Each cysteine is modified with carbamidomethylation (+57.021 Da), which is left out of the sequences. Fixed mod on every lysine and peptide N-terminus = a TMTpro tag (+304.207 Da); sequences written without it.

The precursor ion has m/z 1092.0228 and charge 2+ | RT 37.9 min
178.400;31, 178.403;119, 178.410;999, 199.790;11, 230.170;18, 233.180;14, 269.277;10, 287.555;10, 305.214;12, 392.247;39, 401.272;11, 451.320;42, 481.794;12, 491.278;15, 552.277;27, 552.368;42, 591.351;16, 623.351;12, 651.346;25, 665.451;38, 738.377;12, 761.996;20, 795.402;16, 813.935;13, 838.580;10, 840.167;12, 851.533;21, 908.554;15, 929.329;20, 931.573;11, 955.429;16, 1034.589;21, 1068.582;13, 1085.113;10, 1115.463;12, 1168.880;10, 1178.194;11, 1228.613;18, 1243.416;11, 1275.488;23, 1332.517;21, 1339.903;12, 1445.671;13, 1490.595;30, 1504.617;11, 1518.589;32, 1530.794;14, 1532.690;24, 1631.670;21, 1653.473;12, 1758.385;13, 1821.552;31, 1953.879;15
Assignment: SCVSGCCCGWLTK
Confidence: confident, 99%
Elemental formula: C78[13C]14H149N21[15N]4O27S4; Mass error: +1.0 ppm; Explained intensity: 26%; Backbone bonds with an ion: 12 of 12; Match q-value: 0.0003; Observed mass: 2182.031 Da; Termini: one end was not made by the enzyme; Stretches of unproven order: none
What each peak is:
178.400;31 = ?, 178.403;119 = ?, 178.410;999 = ?, 199.790;11 = ?, 230.170;18 = ?, 233.180;14 = ?, 269.277;10 = ?, 287.555;10 = ?, 305.214;12 = tag ion, 392.247;39 = b1, 401.272;11 = ?, 451.320;42 = y1, 481.794;12 = ?, 491.278;15 = ?, 552.277;27 = b2, 552.368;42 = y2, 591.351;16 = ?, 623.351;12 = a3, 651.346;25 = b3, 665.451;38 = y3, 738.377;12 = b4, 761.996;20 = ?, 795.402;16 = b5, 813.935;13 = ?, 838.580;10 = ?, 840.167;12 = ?, 851.533;21 = y4, 908.554;15 = y5, 929.329;20 = ?, 931.573;11 = ?, 955.429;16 = b6, 1034.589;21 = ?, 1068.582;13 = y6, 1085.113;10 = ?, 1115.463;12 = b7, 1168.880;10 = ?, 1178.194;11 = ?, 1228.613;18 = y7, 1243.416;11 = ?, 1275.488;23 = b8, 1332.517;21 = b9, 1339.903;12 = ?, 1445.671;13 = y9, 1490.595;30 = a10, 1504.617;11 = ?, 1518.589;32 = b10, 1530.794;14 = ?, 1532.690;24 = y10, 1631.670;21 = b11, 1653.473;12 = ?, 1758.385;13 = ?, 1821.552;31 = ?, 1953.879;15 = ?

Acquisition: Derived from Homo sapiens. The sample: strain: HCT116; material: cell lysate; extract: soluble fraction after 48-58 °C heat gradient; multiplexed treatments: water control, O-acetyl-ADP-ribose, ADP-ribose, nicotinamide, NAD, AMP (1 mM each). Protease used: trypsin. Spectra from Orbitrap Fusion Lumos, fragmentation method HCD.